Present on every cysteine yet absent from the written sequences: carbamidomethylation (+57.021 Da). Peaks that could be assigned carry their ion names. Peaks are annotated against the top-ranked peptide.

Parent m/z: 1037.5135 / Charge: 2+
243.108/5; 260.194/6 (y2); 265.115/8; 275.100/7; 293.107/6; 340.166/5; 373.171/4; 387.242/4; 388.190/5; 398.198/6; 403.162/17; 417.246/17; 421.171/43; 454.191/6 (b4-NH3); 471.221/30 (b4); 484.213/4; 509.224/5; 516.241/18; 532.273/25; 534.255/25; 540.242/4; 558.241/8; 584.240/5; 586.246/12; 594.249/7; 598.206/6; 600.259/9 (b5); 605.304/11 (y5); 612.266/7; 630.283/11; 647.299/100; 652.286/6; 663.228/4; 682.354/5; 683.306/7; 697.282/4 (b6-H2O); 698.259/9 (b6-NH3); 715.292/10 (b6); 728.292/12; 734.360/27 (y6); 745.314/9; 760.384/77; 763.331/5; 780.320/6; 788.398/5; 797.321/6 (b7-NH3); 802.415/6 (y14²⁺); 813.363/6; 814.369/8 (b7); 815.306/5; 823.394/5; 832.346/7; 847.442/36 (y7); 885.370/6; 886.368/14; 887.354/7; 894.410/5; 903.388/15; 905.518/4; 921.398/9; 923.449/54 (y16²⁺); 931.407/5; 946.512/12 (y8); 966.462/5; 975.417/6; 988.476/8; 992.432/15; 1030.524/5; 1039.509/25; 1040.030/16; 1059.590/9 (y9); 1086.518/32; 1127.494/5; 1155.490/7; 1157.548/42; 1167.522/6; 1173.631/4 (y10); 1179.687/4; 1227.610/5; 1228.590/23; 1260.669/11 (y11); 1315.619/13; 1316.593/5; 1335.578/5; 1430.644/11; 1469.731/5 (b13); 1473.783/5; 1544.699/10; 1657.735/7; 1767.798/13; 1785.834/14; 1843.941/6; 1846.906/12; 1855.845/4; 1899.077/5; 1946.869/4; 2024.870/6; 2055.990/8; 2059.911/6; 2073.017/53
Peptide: VENQEN(+0.98)VSNLVIEDTELK
Estimated confidence: moderate
Alternative assignments: VEN(+0.98)QENVSNLVIEDTELK [very weak]
These differ only in where the modification sits.

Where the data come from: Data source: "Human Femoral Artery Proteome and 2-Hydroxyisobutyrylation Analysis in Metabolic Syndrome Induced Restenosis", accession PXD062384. The sample under study is from Homo sapiens. Cleavage enzyme: trypsin. Measurements were performed with timsTOF Pro as the instrument. The software merged each recognised isotope cluster into one peak at charge 1.